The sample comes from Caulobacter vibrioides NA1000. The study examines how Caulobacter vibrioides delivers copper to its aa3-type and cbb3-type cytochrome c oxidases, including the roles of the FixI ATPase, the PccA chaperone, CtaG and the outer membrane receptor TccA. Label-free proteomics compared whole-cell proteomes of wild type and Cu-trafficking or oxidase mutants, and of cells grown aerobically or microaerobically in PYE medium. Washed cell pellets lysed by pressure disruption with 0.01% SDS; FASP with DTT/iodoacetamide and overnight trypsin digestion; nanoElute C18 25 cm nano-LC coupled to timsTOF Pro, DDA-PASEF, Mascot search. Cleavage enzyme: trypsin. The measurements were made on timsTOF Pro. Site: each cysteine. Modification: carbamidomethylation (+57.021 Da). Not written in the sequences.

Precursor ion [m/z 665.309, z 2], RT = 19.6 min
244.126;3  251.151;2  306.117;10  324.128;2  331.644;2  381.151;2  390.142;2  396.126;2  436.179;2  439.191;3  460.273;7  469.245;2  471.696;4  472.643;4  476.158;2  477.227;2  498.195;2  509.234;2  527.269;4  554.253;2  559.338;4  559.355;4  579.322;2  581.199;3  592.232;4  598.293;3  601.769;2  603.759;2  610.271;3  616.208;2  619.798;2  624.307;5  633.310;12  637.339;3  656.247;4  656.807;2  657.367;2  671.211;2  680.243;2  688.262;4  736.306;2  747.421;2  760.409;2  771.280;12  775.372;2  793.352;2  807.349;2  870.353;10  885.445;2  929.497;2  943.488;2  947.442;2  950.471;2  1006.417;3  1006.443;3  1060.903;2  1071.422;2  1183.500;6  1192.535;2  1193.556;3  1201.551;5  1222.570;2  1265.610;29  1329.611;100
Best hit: HGEGGM(ox)ADVAELK
Probability correct: 0.99
Other possibilities: none in contention
Theoretical neutral mass: 1328.6031 Da
Cleavages seen: 7 of 12
Order taken from the database: G2-E3, G5-A7, A10-L12
Explained peaks: b3-H2O (306.117), b3 (324.128), b4 (381.151), y4 (460.273), y5 (559.338), p-CH4SO++ (633.310), b7 (656.247), p-NH3++ (656.807), b8 (771.280), b9 (870.353), b11-CH4SO (1006.417), b12 (1183.500), y12 (1192.535), p (1329.611)